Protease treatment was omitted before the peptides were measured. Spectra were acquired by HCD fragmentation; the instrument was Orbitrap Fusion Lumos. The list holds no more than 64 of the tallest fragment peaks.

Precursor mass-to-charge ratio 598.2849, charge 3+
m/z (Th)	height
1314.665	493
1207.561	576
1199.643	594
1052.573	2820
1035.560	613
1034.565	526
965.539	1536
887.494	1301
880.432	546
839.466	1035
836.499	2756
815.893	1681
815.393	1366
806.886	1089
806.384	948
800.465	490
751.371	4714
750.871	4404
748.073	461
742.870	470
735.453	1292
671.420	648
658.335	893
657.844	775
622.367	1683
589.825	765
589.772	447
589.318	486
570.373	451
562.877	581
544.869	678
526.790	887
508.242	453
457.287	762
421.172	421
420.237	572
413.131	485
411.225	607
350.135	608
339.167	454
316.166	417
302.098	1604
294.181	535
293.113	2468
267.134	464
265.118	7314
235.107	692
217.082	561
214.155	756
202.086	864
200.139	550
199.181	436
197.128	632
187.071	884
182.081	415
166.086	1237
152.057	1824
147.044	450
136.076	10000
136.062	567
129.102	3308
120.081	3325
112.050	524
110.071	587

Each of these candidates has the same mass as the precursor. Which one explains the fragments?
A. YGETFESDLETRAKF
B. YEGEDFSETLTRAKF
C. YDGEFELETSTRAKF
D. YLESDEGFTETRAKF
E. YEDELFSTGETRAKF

Final answer: B, YEGEDFSETLTRAKF. Compare the matched b and y ions: 5 for A, 15 for B, 6 for C, 4 for D and 6 for E.

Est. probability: 99%
Fragment ions:
136.076 → imm(Y)
265.118 → a2+
751.371 → y13++ isotope
750.871 → y13++
120.081 → imm(F)
1052.573 → y9+
836.499 → y7+
293.113 → b2+
622.367 → y5+
815.893 → y14++ isotope
302.098 → internal GED
965.539 → y8+
815.393 → y14++
735.453 → y6+
166.086 → y1+
806.886 → y14-H2O++ isotope
806.384 → y14-H2O++
526.790 → y9++
187.071 → internal EG
657.844 → y11++
457.287 → internal TRAK
235.107 → internal FS
1035.560 → y9-H2O+ isotope
350.135 → b3+
1199.643 → y10+
217.082 → internal SE
200.139 → internal AK
294.181 → y2+
1034.565 → y9-H2O+
1314.665 → y11+